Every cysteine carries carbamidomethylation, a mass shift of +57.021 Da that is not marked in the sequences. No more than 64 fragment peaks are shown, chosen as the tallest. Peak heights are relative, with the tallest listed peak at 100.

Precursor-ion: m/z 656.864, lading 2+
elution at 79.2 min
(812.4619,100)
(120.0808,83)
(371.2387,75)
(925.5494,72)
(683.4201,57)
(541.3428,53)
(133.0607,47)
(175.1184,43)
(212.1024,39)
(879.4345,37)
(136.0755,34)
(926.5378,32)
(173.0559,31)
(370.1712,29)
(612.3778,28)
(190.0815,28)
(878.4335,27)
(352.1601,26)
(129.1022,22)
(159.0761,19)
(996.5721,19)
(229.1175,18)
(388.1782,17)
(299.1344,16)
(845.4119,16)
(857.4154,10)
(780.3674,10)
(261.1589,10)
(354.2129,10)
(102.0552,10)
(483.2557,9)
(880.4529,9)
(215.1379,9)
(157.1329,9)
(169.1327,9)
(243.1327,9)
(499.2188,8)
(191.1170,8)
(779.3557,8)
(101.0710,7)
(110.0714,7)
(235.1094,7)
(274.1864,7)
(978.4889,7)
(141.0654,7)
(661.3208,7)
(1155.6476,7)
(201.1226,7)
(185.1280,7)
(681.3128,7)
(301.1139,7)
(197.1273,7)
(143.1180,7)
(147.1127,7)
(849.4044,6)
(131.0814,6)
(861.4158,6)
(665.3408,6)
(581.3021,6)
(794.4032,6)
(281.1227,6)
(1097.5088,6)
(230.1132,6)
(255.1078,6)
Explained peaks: 102.06 = E immonium; 131.08 = a2; 141.07 = b2-H2O; 157.13 = int(AI-CO); 159.08 = b2; 169.13 = int(PV-CO); 175.12 = y1; 185.13 = int(AI); 197.13 = int(PV); 212.10 = b3-H2O; 215.14 = int(IE-CO); 230.11 = b3; 243.13 = int(IE); 274.19 = y2; 299.13 = b4-H2O; 354.21 = y3-NH3; 370.17 = b5-H2O; 371.24 = y3; 388.18 = b5; 483.26 = b6-H2O; 541.34 = y5; 612.38 = y6; 683.42 = y7; 812.46 = y8; 925.55 = y9; 996.57 = y10
Suggested sequence: GTASAIEAAGIPVR - 99%
Modifications: none; Formula: C56H97N17O19; Monoisotopic mass: 1311.7147 Da; Bonds covered: 11 of 13; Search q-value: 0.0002; Residues whose order the peaks leave open: G1-T2, G10-I11

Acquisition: Proteins were cut into peptides with trypsin. How were the spectra acquired? On Q Exactive HF, using HCD.